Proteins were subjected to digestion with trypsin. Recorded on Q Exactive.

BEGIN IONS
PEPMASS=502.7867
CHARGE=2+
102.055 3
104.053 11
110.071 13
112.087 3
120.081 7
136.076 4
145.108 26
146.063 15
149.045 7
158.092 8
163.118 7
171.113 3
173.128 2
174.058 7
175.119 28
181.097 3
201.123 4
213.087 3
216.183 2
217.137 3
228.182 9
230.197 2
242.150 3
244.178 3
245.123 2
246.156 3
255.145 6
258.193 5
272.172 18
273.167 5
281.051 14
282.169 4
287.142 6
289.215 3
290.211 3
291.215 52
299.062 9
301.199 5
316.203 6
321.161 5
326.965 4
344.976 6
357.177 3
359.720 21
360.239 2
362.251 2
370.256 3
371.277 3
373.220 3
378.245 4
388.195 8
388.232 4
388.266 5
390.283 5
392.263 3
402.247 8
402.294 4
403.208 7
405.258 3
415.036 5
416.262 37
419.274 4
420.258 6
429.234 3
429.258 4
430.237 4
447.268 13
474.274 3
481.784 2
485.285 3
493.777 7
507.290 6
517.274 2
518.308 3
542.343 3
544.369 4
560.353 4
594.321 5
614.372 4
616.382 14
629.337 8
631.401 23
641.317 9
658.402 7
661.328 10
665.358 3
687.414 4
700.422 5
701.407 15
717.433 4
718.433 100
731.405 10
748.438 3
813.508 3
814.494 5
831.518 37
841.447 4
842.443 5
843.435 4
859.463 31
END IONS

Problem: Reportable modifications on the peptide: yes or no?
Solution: Yes. To be listed: acetylation on the N-terminus and an iTRAQ 4-plex tag on K5.

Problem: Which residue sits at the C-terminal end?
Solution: Arginine, symbol R.

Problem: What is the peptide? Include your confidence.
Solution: (ac)-MISSK(itraq4)PR, probability 99%

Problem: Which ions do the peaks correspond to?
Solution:
m/z 104.053: M immonium
m/z 112.087: R-NH3 immonium
m/z 145.108: tag ion
m/z 146.063: a(1)
m/z 158.092: y(1)-NH3
m/z 173.128: internal IS-CO
m/z 174.058: b(1)
m/z 175.119: y(1)
m/z 201.123: internal IS
m/z 255.145: y(2)-NH3
m/z 272.172: y(2)
m/z 287.142: b(2)
m/z 316.203: y(4)²⁺
m/z 359.720: y(5)²⁺
m/z 360.239: internal SK(itraq4)
m/z 370.256: internal K(itraq4)P
m/z 416.262: y(6)²⁺
m/z 429.258: internal SSK(itraq4)-H2O
m/z 447.268: internal SSK(itraq4)
m/z 493.777: p-H2O²⁺
m/z 544.369: y(3)
m/z 560.353: internal ISSK(itraq4)
m/z 614.372: y(4)-NH3
m/z 631.401: y(4)
m/z 700.422: y(5)-H2O
m/z 701.407: y(5)-NH3
m/z 718.433: y(5)
m/z 813.508: y(6)-H2O
m/z 814.494: y(6)-NH3
m/z 831.518: y(6)

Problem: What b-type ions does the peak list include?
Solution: b1 and b2.

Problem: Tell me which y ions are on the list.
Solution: y1, y2, y3, y4, y5 and y6.

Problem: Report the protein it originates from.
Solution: Calcium-binding tyrosine phosphorylation-regulated protein (Cabyr, Q9D424), residues 1 to 7.

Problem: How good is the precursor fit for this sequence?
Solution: The calculated value is m/z 502.7876, and the resulting error is -1.8 ppm.